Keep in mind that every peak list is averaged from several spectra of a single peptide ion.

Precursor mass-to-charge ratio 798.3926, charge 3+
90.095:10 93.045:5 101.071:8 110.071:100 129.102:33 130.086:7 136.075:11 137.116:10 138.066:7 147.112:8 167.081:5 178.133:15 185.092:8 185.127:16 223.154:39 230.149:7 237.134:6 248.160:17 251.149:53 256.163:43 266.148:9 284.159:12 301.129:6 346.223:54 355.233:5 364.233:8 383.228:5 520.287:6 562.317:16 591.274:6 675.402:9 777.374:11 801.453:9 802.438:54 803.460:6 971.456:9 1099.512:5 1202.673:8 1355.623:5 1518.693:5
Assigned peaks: 251.149 -> b2, 364.233 -> b3, 346.223 -> b3-H2O, 223.154 -> a2, 167.081 -> internal PS-H2O, 185.092 -> internal PS, 237.134 -> internal VH, 266.148 -> internal PSV-H2O, 284.159 -> internal PSV, 301.129 -> internal HY, 383.228 -> internal PSVV, 520.287 -> internal PSVVH, 101.071 -> imm. Q, 110.071 -> imm. H, 136.075 -> imm. Y
Call: HLLPSVVHYQQQ[Deamidated]GHSVGYDAR[Deamidated], probability 20%; else HLLPSVVHYQQ[Deamidated]QGHSVGYDAR[Deamidated], probability 15%; else HLLPSVVHYQ[Deamidated]QQGHSVGYDAR[Deamidated], probability 15%; else another sequence or form, probability 50%
The fragments leave the site open.

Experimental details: Material from Escherichia coli was analysed. The fragments were produced by HCD.